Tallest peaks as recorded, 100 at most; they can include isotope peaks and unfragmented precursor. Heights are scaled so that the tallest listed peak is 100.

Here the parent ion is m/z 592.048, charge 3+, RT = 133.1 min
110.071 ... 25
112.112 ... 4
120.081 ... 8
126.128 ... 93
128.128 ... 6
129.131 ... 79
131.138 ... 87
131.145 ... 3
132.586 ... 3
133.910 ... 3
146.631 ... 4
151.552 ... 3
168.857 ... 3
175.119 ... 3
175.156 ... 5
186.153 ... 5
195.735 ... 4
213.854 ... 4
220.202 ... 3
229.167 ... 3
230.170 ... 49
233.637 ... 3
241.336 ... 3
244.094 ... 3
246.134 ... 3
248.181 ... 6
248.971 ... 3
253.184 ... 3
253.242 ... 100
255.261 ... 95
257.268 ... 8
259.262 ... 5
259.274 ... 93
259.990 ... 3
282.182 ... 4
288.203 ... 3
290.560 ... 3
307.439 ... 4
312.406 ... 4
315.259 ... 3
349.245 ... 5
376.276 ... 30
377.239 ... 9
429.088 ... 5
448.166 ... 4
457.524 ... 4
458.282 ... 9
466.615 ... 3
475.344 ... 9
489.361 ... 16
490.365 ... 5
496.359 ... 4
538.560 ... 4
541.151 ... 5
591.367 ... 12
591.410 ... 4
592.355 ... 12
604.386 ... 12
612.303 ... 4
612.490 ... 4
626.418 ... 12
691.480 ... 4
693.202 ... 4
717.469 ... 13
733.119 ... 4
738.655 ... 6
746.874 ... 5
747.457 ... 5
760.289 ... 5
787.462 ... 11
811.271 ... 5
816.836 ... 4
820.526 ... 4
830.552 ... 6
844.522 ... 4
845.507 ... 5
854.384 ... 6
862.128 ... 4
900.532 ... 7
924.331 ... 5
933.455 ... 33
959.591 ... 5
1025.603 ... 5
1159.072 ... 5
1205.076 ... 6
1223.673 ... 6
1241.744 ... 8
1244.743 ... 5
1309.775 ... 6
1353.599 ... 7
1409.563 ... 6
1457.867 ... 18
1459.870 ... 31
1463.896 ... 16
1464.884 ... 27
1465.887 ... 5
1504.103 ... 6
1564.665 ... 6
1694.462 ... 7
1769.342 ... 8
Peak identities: 376.276 [y1], 475.344 [y2], 604.386 [y3], 717.469 [y4], 830.552 [y5], 959.591 [y6], 458.282 [b2], 315.259 [a1], 230.170 [whole tag], 126.128 [reporter ion], 128.128 [reporter ion], 129.131 [reporter ion], 131.138 [reporter ion], 131.145 [reporter ion]
Candidates:
1. [TMT6plex]-IDK[TMT6plex]ELLEVK[TMT6plex] (0.90)
Molecular formula: C73[13C]12H147N14[15N]3O22
Monoisotopic mass: 1773.1220 Da
Cleavages seen: 7 of 8
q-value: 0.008
Neutral mass: 1773.122 Da

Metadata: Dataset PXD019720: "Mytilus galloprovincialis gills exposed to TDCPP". The sample material stems from Mytilus galloprovincialis. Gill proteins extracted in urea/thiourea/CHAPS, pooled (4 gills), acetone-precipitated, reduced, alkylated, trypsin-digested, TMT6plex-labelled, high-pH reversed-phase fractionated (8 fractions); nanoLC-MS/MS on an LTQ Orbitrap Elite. Experimental condition: run type: fraction series; material: gills; mixed conditions: control, solvent control (acetone) and TDCPP 10 µg/L at 7 and 28 days; extract: high pH reversed-phase peptide fraction; fraction: fraction 5. The enzyme used for digestion was trypsin. The peptides were measured on LTQ Orbitrap Elite.